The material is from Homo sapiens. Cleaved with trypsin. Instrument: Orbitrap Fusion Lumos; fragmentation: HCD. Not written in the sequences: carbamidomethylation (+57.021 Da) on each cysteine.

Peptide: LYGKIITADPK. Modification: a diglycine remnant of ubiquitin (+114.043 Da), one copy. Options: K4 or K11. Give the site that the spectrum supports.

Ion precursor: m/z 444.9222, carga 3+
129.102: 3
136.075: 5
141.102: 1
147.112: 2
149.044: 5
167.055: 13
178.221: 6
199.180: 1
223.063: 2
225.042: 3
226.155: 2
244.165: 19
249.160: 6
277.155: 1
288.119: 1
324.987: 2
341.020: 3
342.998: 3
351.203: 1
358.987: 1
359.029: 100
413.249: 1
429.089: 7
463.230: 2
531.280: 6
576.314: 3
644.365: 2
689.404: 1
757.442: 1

Position of the modification: K4. Written out: LYGK(gg)IITADPK. On the basis of y2 at 244.165, y5 at 531.280 and b4 at 576.314, the site that fits is K4, not K11.

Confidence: very high
Labelled peaks: 129.102 = y1-H2O; 136.075 = imm. Y; 147.112 = y1; 226.155 = y2-H2O; 244.165 = y2; 249.160 = a2; 277.155 = b2; 288.119 = int. TAD; 413.249 = int. GK(gg)I; 463.230 = int. YGK(gg); 531.280 = y5; 576.314 = b4; 644.365 = y6; 689.404 = b5; 757.442 = y7